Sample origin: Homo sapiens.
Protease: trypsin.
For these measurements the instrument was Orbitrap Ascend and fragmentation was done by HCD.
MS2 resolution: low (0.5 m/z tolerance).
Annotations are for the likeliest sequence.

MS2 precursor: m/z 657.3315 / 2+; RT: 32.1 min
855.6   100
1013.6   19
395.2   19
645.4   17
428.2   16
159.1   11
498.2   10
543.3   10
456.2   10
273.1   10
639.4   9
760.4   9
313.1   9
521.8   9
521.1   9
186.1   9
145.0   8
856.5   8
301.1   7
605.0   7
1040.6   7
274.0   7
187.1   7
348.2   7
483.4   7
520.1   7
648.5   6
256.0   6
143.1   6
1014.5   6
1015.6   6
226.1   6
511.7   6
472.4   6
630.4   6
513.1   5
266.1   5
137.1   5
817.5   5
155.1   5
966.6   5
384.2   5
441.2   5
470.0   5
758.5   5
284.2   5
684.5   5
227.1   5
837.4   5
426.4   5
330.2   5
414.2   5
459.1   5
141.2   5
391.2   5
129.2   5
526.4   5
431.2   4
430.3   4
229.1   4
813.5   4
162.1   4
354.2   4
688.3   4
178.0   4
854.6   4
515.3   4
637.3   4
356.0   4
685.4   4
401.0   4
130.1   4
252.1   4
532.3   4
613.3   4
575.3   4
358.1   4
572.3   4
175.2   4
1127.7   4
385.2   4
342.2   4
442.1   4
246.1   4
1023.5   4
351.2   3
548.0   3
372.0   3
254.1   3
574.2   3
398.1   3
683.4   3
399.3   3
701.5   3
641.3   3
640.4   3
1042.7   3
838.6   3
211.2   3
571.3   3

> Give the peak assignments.
y1 155.1, y2 226.1, y4 384.2, y5 498.2, y6 645.4, y7 758.5, y8 855.6, y8(2+) 428.2, y10 1040.6, y10(2+) 521.1, y11 1127.7, b5 459.1, y1-18 137.1, y9-17 966.6, b3-18 256.0, b5-18 441.2, a2 159.1, a3 246.1, a5 431.2, y3 or b4-18 313.1, y8 iso1 856.5

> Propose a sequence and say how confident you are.
DASGQPIFNASAK(+8.01) (99%)

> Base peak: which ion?
Peak at m/z 855.6, assigned y8: the last 8 residues (PIFNASAK), charge 1+.

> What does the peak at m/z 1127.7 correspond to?
Peak at m/z 1127.7, assigned y11: the last 11 residues (SGQPIFNASAK), charge 1+.

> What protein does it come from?
NF-kappa-B-repressing factor (NKRF, O15226), residues 323 to 335.